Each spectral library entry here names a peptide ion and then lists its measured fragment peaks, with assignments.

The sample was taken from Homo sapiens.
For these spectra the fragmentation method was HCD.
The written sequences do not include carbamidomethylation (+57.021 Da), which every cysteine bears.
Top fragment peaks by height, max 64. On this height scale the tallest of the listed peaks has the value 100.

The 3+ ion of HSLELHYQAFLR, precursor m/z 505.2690
110.072[100] immonium H
115.087[2]
120.081[8] immonium F
129.102[11]
136.076[17] immonium Y
143.118[2]
147.113[2]
158.092[2] y1-NH3
166.061[13]
167.055[2]
169.133[2]
170.060[2]
173.128[17] internal SL-CO
175.119[13] y1
181.097[2]
187.144[2]
201.123[8] internal SL
215.140[2] internal LE-CO
223.156[2] internal LH-CO
225.098[11] b2
230.113[2]
234.124[2]
243.134[2] internal LE
251.151[7] internal LH
260.106[2]
261.156[2]
279.145[7]
299.061[2]
301.059[2]
330.164[2] internal SLE
338.183[2] b3
345.191[5]
350.682[2]
359.187[11] b6++
435.272[2] y3
449.217[2] b4-H2O
467.225[9] b4
467.749[8] y7++
495.305[2]
496.245[2]
499.266[2] precursor-H2O+++
499.597[11] precursor-NH3+++
524.290[3] y8++
552.313[6] a5
562.296[5] b5-H2O
577.312[2]
580.309[16] b5
595.307[3]
616.371[2]
617.342[5] y5-NH3
634.368[17] y5
645.350[3] y10++
688.864[9] y11++
689.371[10] a6
693.859[2]
709.348[2]
717.365[2] b6
728.468[2]
729.471[2]
749.434[3]
797.430[30] y6
810.390[10]
934.488[9] y7
1405.279[2]
Confidence: 0.99